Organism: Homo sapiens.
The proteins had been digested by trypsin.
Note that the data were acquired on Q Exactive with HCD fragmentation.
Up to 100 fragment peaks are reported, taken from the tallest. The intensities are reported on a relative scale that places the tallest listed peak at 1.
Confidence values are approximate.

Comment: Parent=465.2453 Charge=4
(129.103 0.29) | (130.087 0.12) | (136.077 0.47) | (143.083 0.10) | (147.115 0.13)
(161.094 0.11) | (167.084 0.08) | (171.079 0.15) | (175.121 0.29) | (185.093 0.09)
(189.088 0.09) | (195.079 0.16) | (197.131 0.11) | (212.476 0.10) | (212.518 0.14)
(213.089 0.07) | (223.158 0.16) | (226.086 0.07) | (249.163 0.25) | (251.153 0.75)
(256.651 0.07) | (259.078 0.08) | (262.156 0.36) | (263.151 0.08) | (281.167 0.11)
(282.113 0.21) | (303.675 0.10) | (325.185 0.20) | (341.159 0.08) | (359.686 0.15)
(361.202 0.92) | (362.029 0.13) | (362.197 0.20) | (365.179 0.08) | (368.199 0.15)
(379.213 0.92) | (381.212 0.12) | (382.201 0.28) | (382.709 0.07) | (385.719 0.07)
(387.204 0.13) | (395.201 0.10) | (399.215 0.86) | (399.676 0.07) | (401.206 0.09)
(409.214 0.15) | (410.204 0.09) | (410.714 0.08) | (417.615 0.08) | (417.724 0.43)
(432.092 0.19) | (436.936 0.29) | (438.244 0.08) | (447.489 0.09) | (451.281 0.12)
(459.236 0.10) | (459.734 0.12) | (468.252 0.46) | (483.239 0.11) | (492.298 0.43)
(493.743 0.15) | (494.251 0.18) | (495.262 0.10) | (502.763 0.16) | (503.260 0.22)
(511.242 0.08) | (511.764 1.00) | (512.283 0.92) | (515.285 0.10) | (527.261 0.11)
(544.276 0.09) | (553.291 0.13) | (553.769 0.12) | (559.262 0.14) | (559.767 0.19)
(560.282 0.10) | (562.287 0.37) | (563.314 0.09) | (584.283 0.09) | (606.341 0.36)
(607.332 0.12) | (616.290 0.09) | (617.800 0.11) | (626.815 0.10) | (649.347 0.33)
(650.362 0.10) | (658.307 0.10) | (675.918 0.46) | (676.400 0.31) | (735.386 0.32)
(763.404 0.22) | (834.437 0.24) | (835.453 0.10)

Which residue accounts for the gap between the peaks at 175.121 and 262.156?
The gap amounts to 87.035; the matching residue is serine (S) at residue mass 87.032.

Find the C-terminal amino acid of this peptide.
Arginine [R].

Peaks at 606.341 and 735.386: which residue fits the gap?
A gap of 129.045 fits glutamate (E), residue mass 129.043.

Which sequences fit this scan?
1) HLQLNETSTANHIHSR 99%

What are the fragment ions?
161.094: int(TS-28), 171.079: int(TS-18), 175.121: y1, 189.088: int(TS), 223.158: a2, 251.153: b2, 256.651: y4(2+), 262.156: y2, 303.675: b5(2+), 325.185: y5(2+), 359.686: b6-17(2+), 361.202: b3-18, 368.199: b6(2+), 379.213: b3, 382.201: y6(2+), 399.215: y3, 409.214: y7-17(2+), 410.204: b7-17(2+), 417.724: y7(2+), 459.236: y8-18(2+), 459.734: y8-17(2+), 468.252: y8(2+), 492.298: b4, 502.763: y9-18(2+), 503.260: y9-17(2+), 511.764: y9(2+), 553.291: y10-18(2+), 553.769: y10-17(2+), 562.287: y10(2+), 606.341: b5, 617.800: y11-18(2+), 626.815: y11(2+), 735.386: b6, 763.404: y6, 834.437: y7

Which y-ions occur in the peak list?
y1, y2, y3, y4, y5, y6, y7, y8, y9, y10 and y11.

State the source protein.
Transmembrane protein 41A (TMEM41A, Q96HV5), residues 246 to 261.